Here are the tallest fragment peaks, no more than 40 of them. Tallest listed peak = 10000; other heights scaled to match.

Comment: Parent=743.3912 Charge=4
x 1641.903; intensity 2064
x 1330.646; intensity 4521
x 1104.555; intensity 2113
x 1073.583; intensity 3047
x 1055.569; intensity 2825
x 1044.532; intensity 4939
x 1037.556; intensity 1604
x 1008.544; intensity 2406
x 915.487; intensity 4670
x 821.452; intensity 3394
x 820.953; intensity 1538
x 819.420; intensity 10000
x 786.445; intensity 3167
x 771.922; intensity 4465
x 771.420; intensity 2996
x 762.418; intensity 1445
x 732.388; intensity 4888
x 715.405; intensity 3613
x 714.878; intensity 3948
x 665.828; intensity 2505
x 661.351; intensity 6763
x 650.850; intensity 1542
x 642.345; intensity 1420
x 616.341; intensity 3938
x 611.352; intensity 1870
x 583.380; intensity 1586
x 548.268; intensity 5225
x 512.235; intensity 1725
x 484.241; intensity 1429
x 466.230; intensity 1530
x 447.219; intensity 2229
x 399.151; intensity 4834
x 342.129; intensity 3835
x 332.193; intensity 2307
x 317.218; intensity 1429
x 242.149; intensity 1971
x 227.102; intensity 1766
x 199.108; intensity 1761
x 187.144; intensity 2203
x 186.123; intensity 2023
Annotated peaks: 332.19 y3 +NAK; 447.22 y4 +D; 548.27 y5 +T; 661.35 y6 +L; 732.39 y7 +A; 819.42 y8 +S; 1104.56 y11 +DGL; 1330.65 y13 +PE; 665.83 y13(2+); 611.35 b7; 650.85 b13(2+); 714.88 b14(2+) +Q; 771.42 b15(2+) +L; 820.95 b16(2+) +V; 762.42 b15-H2O(2+); 186.12 GK internal; 199.11 PE-CO internal; 227.10 PE internal; 242.15 IQ internal; 342.13 PED internal; 399.15 PEDG internal; 512.24 PEDGL internal; 771.92 b15(2+)+i
Candidate: AGTGKPVKEGDFIQLVPEDGLSALTDNAK (good, 90%)
Modifications: none; Elemental formula: C130H212N34O45; Precursor error: +0.4 ppm; Matched intensity: 63%; Species: Chlorobaculum tepidum
Likely interfering peptide: KLEIVGSSATSIEEAVNNAVAK, 3+, precursor 744.07. Ions: 317.22 y3; 583.38 b5; 616.34 y6; 715.41 y7; 786.45 y8; 915.49 y9; 1044.53 y10; 1073.58 b11

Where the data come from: The sample was prepared from Chlorobaculum tepidum TLS. The sample: material: whole cell lysate; time: 40 hours post incubation. Digestion protease: trypsin. The fragments were produced by HCD.